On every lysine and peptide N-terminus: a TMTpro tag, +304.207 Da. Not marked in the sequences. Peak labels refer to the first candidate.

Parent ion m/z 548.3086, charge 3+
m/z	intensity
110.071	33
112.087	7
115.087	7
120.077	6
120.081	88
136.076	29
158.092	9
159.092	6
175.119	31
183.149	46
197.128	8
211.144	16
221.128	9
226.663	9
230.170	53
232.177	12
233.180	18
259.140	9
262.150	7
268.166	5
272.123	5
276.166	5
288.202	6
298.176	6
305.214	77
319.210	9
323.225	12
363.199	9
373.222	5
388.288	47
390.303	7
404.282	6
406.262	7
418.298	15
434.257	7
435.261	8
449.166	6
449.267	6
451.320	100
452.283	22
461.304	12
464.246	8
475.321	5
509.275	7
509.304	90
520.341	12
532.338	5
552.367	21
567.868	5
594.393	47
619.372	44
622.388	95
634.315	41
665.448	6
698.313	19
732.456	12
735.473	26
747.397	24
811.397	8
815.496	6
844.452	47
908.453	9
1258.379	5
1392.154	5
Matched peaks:
- b3, 622.388
- b2, 509.304
- Imm-F, 120.081
- intact tag, 305.214
- a3, 594.393
- y8-CH4SO, 844.452
- y6-CH4SO, 634.315
- y1, 175.119
- b4, 735.473
- y7-CH4SO, 747.397
- b1, 452.283
- y6, 698.313
- y3, 363.199
- y2-NH3, 259.140
- y8, 908.453
- y1-NH3, 158.092
- y4, 464.246
- y7, 811.397
- Imm-R-NH3, 112.087
- int PLS, 298.176
- y2, 276.166
Best candidate: FGLLPLSM(ox)TSTR
Conf.: 99%
Modified residues: oxidation on M8; Formula: C67[13C]7H124N16[15N]2O21S; Calculated monoisotopic mass: 1641.9085 Da; Matched intensity: 51%; Bonds covered: 10 of 11; Protein: Conserved oligomeric Golgi complex subunit 1 (COG1, Q8WTW3); Observed mass: 1641.904 Da; Residues the ladder does not order: S7-M8

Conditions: The sample was sourced from Homo sapiens. Experimental condition: strain: LNCaP; material: nuclear lysate. The proteins were cleaved with trypsin. Spectra from Orbitrap Exploris 480, fragmentation method HCD.